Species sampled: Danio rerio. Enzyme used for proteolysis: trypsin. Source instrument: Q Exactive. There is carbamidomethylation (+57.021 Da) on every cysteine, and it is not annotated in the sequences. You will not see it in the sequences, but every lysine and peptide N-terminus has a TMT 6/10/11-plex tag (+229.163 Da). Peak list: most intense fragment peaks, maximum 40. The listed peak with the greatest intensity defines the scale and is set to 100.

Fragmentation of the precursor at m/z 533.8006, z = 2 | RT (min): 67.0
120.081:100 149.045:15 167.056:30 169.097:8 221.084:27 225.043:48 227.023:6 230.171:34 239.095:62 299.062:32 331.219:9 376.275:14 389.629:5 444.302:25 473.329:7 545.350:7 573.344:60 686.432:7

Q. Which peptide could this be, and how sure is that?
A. TLEINFT
Probability correct: 0.90

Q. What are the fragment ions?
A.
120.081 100 F immonium
149.045 15 unknown
167.056 30 unknown
169.097 8 unknown
221.084 27 unknown
225.043 48 unknown
227.023 6 unknown
230.171 34 tag ion
239.095 62 unknown
299.062 32 unknown
331.219 9 b1
376.275 14 unknown
389.629 5 unknown
444.302 25 b2
473.329 7 unknown
545.350 7 a3
573.344 60 b3
686.432 7 b4

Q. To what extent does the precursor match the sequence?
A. Against the calculated m/z of 533.8027, the error is -4.0 ppm.

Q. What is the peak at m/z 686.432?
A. The peak at m/z 686.432 is the ion b4, which here means the first 4 residues (TLEI), charge 1+.

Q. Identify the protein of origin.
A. Fatty acid-binding protein, intestinal (fabp2, Q8AX65), residues 58 to 64.

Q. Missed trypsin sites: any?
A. None were missed.